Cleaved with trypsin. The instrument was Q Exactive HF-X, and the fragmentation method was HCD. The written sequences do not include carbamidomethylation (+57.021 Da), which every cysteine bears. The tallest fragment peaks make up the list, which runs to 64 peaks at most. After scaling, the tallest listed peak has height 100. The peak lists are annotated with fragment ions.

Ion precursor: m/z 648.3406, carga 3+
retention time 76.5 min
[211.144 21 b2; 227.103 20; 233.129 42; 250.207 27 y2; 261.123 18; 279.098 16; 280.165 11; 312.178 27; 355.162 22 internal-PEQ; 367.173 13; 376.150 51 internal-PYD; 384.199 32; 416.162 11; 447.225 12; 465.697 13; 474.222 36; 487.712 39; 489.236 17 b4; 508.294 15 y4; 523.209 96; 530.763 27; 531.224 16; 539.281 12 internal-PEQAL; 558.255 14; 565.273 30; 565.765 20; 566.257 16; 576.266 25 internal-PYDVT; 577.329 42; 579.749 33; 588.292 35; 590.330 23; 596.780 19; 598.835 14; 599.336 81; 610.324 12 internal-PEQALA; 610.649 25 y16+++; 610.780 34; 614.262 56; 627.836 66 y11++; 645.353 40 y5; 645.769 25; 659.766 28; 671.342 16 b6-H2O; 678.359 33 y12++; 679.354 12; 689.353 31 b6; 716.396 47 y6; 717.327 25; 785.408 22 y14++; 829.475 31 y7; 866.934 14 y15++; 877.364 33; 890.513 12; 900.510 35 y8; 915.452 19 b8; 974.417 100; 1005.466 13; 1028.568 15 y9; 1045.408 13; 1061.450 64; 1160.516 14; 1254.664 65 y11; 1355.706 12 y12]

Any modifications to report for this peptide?
Affirmative: a SILAC label on K17.

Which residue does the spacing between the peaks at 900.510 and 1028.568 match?
Observed 128.058, residue mass 128.059, matched to glutamine (Q).

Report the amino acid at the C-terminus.
Lysine, i.e. K.

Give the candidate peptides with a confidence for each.
LPYDVTPEQALAHEEVK(+4.03), almost certain